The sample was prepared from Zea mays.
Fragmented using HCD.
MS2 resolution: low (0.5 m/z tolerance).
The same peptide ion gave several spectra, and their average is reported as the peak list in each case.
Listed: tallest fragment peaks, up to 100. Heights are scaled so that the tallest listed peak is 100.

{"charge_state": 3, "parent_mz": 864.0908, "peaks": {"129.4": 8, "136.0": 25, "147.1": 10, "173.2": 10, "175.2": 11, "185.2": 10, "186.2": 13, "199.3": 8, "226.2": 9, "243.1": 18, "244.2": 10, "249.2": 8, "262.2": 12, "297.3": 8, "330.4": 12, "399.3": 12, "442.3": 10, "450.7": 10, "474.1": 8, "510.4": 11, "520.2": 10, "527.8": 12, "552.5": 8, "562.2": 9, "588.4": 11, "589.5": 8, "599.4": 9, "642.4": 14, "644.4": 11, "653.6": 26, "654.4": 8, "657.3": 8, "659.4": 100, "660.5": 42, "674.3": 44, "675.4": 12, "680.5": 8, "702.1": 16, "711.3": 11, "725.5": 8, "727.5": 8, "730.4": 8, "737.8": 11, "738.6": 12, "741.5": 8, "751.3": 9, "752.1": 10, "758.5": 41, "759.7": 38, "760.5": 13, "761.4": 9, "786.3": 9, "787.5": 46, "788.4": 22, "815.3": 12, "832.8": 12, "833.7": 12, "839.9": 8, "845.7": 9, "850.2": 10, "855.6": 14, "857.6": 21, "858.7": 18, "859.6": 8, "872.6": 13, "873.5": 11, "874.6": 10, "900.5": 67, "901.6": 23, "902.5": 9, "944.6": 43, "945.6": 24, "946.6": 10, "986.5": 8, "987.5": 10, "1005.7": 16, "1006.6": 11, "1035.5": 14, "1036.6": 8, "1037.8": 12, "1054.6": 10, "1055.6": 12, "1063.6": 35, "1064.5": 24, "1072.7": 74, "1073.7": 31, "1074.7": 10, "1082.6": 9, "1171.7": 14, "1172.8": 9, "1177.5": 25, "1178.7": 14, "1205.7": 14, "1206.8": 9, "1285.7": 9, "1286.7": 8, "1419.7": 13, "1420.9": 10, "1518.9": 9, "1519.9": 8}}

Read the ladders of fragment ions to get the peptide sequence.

Charge 3+ and m/z 864.0908 put the neutral mass of the precursor at 2589.251 Da.

y ladder as read from the C-terminus, with water plus a proton (19.018) as the base:
y1 175.2: +156.2 = R
y2 262.2: +87.0 = S
y3 399.3: +137.1 = H
y5 659.4: +260.1 = maybe E + M, or F + L/I, or L/I + M(+15.99), or P + Y; order not shown
y6 758.5: +99.1 = V
y7 857.6: +99.1 = V
y8 944.6: +87.0 = S
y9 1072.7: +128.1 = K/Q
y10 1171.7: +99.0 = V
y11 1285.7: +114.0 = N
Gap from the last y ion to MH+: 1304.6 = an unassigned stretch

Beginning at a proton (1.007), read the b ions from the N-terminus:
b(n) 674.3: +673.3 = an unassigned stretch
b(n) 787.5: +113.2 = L/I
b(n) 900.5: +113.0 = L/I
b(n) 1063.6: +163.1 = Y
b(n) 1177.5: +113.9 = N
b(n) 1419.7: +242.2 = maybe E + L/I, or K/Q + N; order not shown
b(n) 1518.9: +99.2 = V

Given the precursor mass, the b ion at 1177.5 and the y ion at 1285.7 break bonds that are 128.1 apart: K/Q

Putting the steps together: [673.3 Da]LLYN(K/Q)NV(K/Q)SVV[260.1 Da]HSR. This is not a full sequence. Mass does not tell L from I, so L stands for either.

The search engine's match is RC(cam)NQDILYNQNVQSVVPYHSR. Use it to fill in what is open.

Gap 673.3 -> RC(cam)NQD (673.260)
Gap 260.1 -> PY (260.116)
Peptide mass: 2589.251 Da (calculated).

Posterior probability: 0.99
Peak labels:
| m/z | ion |
|---|---|
| 175.2 | y1+ |
| 262.2 | y2+ |
| 399.3 | y3+ |
| 659.4 | y5+ |
| 330.4 | y5++ |
| 758.5 | y6+ |
| 857.6 | y7+ |
| 944.6 | y8+ |
| 1072.7 | y9+ |
| 1171.7 | y10+ |
| 1285.7 | y11+ |
| 510.4 | y13+++ |
| 674.3 | b5+ |
| 787.5 | b6+ |
| 900.5 | b7+ |
| 1063.6 | b8+ |
| 1177.5 | b9+ |
| 653.6 | b10++ |
| 1419.7 | b11+ |
| 1518.9 | b12+ |
| 759.7 | b12++ |
| 741.5 | y6-NH3+ |
| 1054.6 | y9-H2O+ |
| 1055.6 | y9-NH3+ |
| 657.3 | b5-NH3+ |
| 644.4 | b10-H2O++ |
| 129.4 | a1+ |
| 136.0 | imm Y |
| 660.5 | y5+ iso1 |
| 675.4 | b5+ iso1 |
| 788.4 | b6+ iso1 |
| 901.6 | b7+ iso1 |
| 945.6 | y8+ iso1 |
| 1064.5 | b8+ iso1 |
| 1073.7 | y9+ iso1 |
| 1172.8 | y10+ iso1 |
| 1178.7 | b9+ iso1 |
| 1286.7 | y11+ iso1 |
| 1420.9 | b11+ iso1 |
| 1519.9 | b12+ iso1 |